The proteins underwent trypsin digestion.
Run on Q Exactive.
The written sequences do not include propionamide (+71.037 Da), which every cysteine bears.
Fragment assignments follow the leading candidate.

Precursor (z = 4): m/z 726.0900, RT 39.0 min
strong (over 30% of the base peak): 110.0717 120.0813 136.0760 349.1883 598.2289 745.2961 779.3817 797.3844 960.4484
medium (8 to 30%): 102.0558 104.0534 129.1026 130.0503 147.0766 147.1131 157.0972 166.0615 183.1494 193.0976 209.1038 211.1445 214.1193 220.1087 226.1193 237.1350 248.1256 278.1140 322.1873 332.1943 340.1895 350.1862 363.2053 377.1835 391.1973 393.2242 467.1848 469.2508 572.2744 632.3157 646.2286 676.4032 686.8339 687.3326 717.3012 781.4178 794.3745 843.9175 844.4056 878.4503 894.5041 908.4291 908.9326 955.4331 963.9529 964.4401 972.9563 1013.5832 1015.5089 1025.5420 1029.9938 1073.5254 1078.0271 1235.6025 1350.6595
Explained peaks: b6 (745.2961), imm F (120.0813), imm H (110.0717), imm Y (136.0760), b5 (598.2289), y6 (779.3817), b2 (237.1350), y3 (332.1943), y4 (469.2508), y13^2+ (794.3745), y1-18 (129.1026), b4 (467.1848), a6 (717.3012), y14^2+ (843.9175), y10 (1235.6025), y11^2+ M+1 (687.3326), imm E (102.0558), y11^2+ (686.8339), y1 (147.1131), y5 (632.3157), y7 (878.4503), y8 (1015.5089), imm M (104.0534)
Candidate: VHDDMFP(+15.99)LEDVSQHGYHVFYHGQK
P(correct): 60%
Close rivals: VHDDM(+15.99)FPLEDVSQHGYHVFYHGQK 25%
The peaks do not settle the modification site.